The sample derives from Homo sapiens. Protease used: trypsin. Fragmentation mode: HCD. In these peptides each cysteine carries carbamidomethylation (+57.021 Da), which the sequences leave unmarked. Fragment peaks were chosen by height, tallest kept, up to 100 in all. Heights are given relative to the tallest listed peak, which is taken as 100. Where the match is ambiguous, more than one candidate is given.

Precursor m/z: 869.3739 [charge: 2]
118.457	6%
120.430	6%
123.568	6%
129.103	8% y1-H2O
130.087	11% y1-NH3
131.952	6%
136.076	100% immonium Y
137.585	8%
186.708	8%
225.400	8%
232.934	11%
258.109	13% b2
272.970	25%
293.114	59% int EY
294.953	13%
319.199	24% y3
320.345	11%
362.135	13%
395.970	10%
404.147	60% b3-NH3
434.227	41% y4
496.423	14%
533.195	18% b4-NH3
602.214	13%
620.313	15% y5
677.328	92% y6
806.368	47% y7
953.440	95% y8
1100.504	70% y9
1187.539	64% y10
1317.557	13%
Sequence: QEYESFFEGWDATK picked at isotope +1
Estimated probability: 0.85
Modifications: none
Chemical formula: C80H105N17O27
Intensity explained: 81%
Cleavages seen: 9 of 13
From protein: Receptor-type tyrosine-protein phosphatase U (PTPRU, Q92729)
Neutral mass: 1736.733 Da (M+1 peak)
Order not shown by the fragments: Q1-E2, Y3-E4, A12-K14